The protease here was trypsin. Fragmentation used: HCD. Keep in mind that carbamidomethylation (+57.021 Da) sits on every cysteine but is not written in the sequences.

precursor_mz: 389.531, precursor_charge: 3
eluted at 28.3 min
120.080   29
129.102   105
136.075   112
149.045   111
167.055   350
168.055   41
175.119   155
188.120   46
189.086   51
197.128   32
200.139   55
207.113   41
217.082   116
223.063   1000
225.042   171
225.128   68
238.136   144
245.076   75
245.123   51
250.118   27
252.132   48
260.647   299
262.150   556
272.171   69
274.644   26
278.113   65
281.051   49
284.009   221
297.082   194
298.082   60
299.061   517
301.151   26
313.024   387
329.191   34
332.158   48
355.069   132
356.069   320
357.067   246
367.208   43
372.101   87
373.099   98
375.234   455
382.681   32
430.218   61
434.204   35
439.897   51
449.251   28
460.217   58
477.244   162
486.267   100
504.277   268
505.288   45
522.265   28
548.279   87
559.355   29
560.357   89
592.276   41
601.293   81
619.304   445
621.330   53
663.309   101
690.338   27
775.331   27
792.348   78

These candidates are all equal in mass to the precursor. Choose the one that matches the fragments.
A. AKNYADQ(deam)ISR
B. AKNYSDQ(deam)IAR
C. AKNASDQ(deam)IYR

The answer is A, AKNYADQ(deam)ISR. Matched b and y ions: 14 for A, 5 for B and 3 for C.

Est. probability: 99%
Labelled peaks: 262.15 = y2, 375.23 = y3, 619.30 = y5, 504.28 = y4, 477.24 = b4, 175.12 = y1, 136.08 = imm(Y), 663.31 = b6, 486.27 = y4-H2O, 548.28 = b5, 601.29 = y5-H2O, 792.35 = b7, 460.22 = b4-NH3, 200.14 = b2, 245.12 = y2-NH3, 332.16 = b6 2+, 188.12 = y3 2+, 449.25 = a4, 690.34 = y6, 775.33 = b7-NH3, 274.64 = b5 2+, 301.15 = y5-H2O 2+